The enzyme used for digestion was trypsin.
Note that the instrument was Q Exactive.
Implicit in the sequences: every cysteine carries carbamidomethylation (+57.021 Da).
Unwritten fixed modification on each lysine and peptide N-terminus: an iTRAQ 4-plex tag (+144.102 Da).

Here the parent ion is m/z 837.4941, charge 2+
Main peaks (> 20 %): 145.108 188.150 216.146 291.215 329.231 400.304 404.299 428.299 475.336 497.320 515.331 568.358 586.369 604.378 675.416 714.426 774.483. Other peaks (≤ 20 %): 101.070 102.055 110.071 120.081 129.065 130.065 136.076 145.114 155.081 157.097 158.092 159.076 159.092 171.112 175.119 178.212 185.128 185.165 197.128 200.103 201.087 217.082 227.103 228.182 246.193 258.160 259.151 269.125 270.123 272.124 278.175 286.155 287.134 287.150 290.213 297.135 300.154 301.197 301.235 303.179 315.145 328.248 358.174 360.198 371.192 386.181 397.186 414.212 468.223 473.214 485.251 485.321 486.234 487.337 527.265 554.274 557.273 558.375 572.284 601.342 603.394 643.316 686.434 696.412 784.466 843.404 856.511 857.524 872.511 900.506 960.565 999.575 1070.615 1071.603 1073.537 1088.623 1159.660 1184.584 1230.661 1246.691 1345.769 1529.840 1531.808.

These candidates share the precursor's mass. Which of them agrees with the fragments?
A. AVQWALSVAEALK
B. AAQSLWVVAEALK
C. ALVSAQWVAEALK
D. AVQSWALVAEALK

C
The b and y ions that match come to 10 for A, 10 for B, 20 for C and 10 for D.

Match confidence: 99%
Fragment assignments:
- 291.215: y1
- 404.299: y2
- 475.336: y3
- 604.378: y4
- 675.416: y5
- 774.483: y6
- 960.565: y7
- 1088.623: y8
- 1159.660: y9
- 1246.691: y10
- 1345.769: y11
- 216.146: b1
- 329.231: b2
- 428.299: b3
- 515.331: b4
- 586.369: b5
- 714.426: b6
- 900.506: b7
- 999.575: b8
- 1070.615: b9
- 1071.603: y8-NH3
- 497.320: b4-H2O
- 568.358: b5-H2O
- 696.412: b6-H2O
- 188.150: a1
- 301.235: a2
- 400.304: a3
- 487.337: a4
- 558.375: a5
- 686.434: a6
- 872.511: a7
- 159.076: SA internal
- 171.112: VA internal
- 185.128: AL internal
- 200.103: AQ internal
- 201.087: AE internal
- 258.160: WV-CO internal
- 269.125: SAQ-H2O internal
- 272.124: AEA internal
- 286.155: WV internal
- 287.134: SAQ internal
- 287.150: QW-CO internal
- 300.154: VAE internal
- 315.145: QW internal
- 371.192: VAEA internal
- 386.181: AQW internal
- 414.212: QWV internal
- 473.214: SAQW internal
- 485.251: AQWV internal
- 486.234: WVAE internal
- 101.070: imm Q
- 102.055: imm E
- 159.092: imm W
- 145.108: tag ion